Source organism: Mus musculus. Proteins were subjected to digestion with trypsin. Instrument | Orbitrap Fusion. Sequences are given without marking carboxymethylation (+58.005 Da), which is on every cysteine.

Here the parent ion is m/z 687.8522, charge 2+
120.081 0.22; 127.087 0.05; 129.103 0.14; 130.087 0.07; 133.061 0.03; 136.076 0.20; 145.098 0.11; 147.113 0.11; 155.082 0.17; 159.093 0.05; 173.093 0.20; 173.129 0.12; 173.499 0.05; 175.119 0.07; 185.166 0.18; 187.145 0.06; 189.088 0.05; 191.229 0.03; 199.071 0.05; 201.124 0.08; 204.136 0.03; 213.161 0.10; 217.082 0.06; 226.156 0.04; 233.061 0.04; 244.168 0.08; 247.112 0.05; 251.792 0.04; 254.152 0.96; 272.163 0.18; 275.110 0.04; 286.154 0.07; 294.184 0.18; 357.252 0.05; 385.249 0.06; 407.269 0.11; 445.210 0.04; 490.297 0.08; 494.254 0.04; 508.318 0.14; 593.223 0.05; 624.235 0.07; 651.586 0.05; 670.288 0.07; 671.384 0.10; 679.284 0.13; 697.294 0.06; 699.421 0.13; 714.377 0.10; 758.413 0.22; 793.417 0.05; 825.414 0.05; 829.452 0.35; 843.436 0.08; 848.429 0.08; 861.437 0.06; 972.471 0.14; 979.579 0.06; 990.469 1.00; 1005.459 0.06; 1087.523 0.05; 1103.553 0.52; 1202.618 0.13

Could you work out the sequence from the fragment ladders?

The precursor m/z of 687.8522 at charge 2+ translates to a neutral mass of 1373.690 Da.

y series | from C-terminus | start H2O + H+ (19.018):
y1 147.113: +128.095 = K
y2 294.184: +147.071 = F
y3 407.269: +113.085 = L/I
y4 508.318: +101.049 = T
y5 671.384: +163.066 = Y
y6 758.413: +87.029 = S
y7 829.452: +71.039 = A
y8 990.469: +161.017 = C(+58.01)
y9 1103.553: +113.084 = L/I
y10 1202.618: +99.065 = V
Difference between MH+ and the last y ion: 172.08 = a gap (could be A + T, in either order)

Reading from the N-terminal end, the b series starts at a proton (1.007):
b2 173.093: +172.086 = a gap (could be A + T, in either order)
b3 272.163: +99.070 = V
b4 385.249: +113.086 = L/I

So far the sequence reads [gap 172.086]VLCASYTLFK, with masses in place of the unread parts. I and L are not distinguished.

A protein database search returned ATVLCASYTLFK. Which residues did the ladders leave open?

Gap 172.086 -> AT (172.085)
Peptide mass: 1373.690 Da (calculated).

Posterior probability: 99%
Assigned peaks: imm(F) at 120.081; y1-H2O at 129.103; y1-NH3 at 130.087; imm(Y) at 136.076; a2 at 145.098; y1 at 147.113; b2-H2O at 155.082; b2 at 173.093; int(TV-CO) at 173.129; int(VL-CO) at 185.166; int(TV) at 201.124; int(VL) at 213.161; int(CA) at 233.061; a3 at 244.168; int(LC-CO) at 247.112; b3-H2O at 254.152; b3 at 272.163; int(LC) at 275.110; y2 at 294.184; a4 at 357.252; b4 at 385.249; y3 at 407.269; y4 at 508.318; y5 at 671.384; y6 at 758.413; y7 at 829.452; y8 at 990.469; y9 at 1103.553; y10 at 1202.618